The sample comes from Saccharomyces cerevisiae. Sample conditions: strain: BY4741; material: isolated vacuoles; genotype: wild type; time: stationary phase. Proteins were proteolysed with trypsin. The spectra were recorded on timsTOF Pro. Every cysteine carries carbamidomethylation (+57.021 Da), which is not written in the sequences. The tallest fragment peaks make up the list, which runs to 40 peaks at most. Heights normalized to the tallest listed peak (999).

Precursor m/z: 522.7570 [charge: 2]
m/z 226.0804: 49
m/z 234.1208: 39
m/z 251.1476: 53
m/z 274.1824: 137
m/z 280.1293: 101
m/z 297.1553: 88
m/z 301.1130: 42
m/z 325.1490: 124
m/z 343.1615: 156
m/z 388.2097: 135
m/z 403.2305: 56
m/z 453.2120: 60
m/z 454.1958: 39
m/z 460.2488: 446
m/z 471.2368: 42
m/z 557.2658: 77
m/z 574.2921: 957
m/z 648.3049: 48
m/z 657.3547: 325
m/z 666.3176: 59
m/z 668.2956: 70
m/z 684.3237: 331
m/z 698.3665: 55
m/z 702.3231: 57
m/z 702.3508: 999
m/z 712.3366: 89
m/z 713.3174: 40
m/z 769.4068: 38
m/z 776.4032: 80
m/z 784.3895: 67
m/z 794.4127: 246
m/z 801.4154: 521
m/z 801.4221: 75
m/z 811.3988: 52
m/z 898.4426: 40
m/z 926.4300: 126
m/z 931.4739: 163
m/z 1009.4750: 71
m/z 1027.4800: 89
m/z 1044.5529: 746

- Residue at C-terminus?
  R = arginine.

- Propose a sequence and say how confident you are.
  - ENVQNGEVR [0.99]

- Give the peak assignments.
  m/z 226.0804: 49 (b2-H2O)
m/z 234.1208: 39 (?)
m/z 251.1476: 53 (?)
m/z 274.1824: 137 (y2)
m/z 280.1293: 101 (?)
m/z 297.1553: 88 (?)
m/z 301.1130: 42 (int. NGE)
m/z 325.1490: 124 (b3-H2O)
m/z 343.1615: 156 (b3)
m/z 388.2097: 135 (?)
m/z 403.2305: 56 (y3)
m/z 453.2120: 60 (b4-H2O)
m/z 454.1958: 39 (b4-NH3)
m/z 460.2488: 446 (y4)
m/z 471.2368: 42 (?)
m/z 557.2658: 77 (y5-NH3)
m/z 574.2921: 957 (y5)
m/z 648.3049: 48 (?)
m/z 657.3547: 325 (?)
m/z 666.3176: 59 (?)
m/z 668.2956: 70 (?)
m/z 684.3237: 331 (?)
m/z 698.3665: 55 (?)
m/z 702.3231: 57 (?)
m/z 702.3508: 999 (y6)
m/z 712.3366: 89 (?)
m/z 713.3174: 40 (?)
m/z 769.4068: 38 (?)
m/z 776.4032: 80 (?)
m/z 784.3895: 67 (y7-NH3)
m/z 794.4127: 246 (?)
m/z 801.4154: 521 (?)
m/z 801.4221: 75 (y7)
m/z 811.3988: 52 (?)
m/z 898.4426: 40 (y8-NH3)
m/z 926.4300: 126 (?)
m/z 931.4739: 163 (?)
m/z 1009.4750: 71 (?)
m/z 1027.4800: 89 (?)
m/z 1044.5529: 746 (?)

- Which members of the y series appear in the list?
  y2, y3, y4, y5, y6 and y7.

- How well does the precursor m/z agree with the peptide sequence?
  m/z calculated: 522.7571. Resulting error: -0.1 ppm.

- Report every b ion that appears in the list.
  b3.

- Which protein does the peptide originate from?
  Inosine-5'-monophosphate dehydrogenase 4 (IMD4, P50094), residues 490 to 498.